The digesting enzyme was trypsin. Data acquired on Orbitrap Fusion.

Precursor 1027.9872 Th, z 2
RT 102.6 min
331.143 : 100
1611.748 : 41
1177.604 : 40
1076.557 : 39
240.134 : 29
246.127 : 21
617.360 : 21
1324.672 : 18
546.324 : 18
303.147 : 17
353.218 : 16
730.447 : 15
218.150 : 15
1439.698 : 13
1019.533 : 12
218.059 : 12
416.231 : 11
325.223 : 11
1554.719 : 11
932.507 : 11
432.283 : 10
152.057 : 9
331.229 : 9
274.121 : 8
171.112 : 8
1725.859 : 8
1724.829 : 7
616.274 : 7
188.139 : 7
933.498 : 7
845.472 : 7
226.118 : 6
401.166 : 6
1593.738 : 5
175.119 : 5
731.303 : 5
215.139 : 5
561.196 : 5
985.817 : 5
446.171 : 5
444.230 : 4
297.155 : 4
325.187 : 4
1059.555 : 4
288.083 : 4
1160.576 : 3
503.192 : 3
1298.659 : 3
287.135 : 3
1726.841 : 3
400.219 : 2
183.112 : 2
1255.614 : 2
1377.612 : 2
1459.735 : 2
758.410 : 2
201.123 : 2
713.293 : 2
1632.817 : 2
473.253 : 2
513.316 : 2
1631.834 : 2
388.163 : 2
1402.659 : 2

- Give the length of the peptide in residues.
  Its length is 20 residues.

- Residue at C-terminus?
  Residue: lysine (K).

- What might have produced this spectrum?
  1. LGC[Carbamidomethyl]IGDDFTGSSDLANTLAK: almost certain

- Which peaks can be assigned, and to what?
  171.112: b2+
201.123: y2-NH3+
215.139: internal TL
218.059: internal GC[Carbamidomethyl]
218.150: y2+
246.127: internal C[Carbamidomethyl]I-CO
274.121: internal C[Carbamidomethyl]I
287.135: internal ANT
288.083: internal GDD
303.147: a3+
331.143: b3+
388.163: internal GC[Carbamidomethyl]IG
400.219: internal LANT
401.166: internal IGDD
416.231: a4+
432.283: y4+
444.230: b4+
446.171: internal C[Carbamidomethyl]IGD
546.324: y5+
616.274: b6+
617.360: y6+
713.293: b7-H2O+
730.447: y7+
731.303: b7+
845.472: y8+
932.507: y9+
1019.533: y10+
1076.557: y11+
1160.576: y12-NH3+
1177.604: y12+
1324.672: y13+
1439.698: y14+
1554.719: y15+
1593.738: y16-H2O+
1611.748: y16+
1724.829: y17+

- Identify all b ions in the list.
  b2, b3, b4, b6 and b7.

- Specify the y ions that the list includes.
  y2, y4, y5, y6, y7, y8, y9, y10, y11, y12, y13, y14, y15, y16 and y17.